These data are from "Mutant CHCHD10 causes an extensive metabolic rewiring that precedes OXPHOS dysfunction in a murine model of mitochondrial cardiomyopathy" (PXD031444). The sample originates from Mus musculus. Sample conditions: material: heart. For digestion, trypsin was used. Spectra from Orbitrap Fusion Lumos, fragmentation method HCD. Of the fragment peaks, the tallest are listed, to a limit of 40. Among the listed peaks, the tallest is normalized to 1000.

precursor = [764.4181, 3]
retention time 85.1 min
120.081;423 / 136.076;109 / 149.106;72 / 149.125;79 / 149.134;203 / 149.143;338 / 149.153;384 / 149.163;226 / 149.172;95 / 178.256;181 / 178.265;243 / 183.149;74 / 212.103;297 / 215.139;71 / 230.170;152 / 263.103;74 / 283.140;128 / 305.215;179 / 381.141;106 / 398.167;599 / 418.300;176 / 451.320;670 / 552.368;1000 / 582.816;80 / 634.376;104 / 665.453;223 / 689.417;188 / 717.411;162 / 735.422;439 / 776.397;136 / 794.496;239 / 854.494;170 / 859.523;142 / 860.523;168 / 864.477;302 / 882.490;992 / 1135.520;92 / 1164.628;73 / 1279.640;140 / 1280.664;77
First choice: (+304.21)-LSQ(+0.98)TFPNADFAEITK(+304.21) - secure, 98%
Modified residues: a TMTpro tag on the N-terminus, deamidation on Q3 and a TMTpro tag on K15
Molecular formula: C92[13C]14H165N19[15N]4O32
Monoisotopic mass: 2290.2342 Da
Mass error: -0.8 ppm
Explained intensity: 67%
Cleavages seen: 10 of 14
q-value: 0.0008
Species: Mus musculus
Precursor neutral mass: 2290.232 Da
Stretches of unproven order: S2-Q3, P6-A8, F10-A11
Labelled peaks:
120.081,imm. F
212.103,int(PN)
215.139,int(IT)
263.103,int(DF)
283.140,int(PNA)
305.215,whole tag
398.167,int(PNAD)
418.300,b1
451.320,y1
552.368,y2
634.376,b3
665.453,y3
717.411,b4-H2O
735.422,b4
794.496,y4
854.494,a5
864.477,b5-H2O
882.490,b5
1164.628,b8
1279.640,b9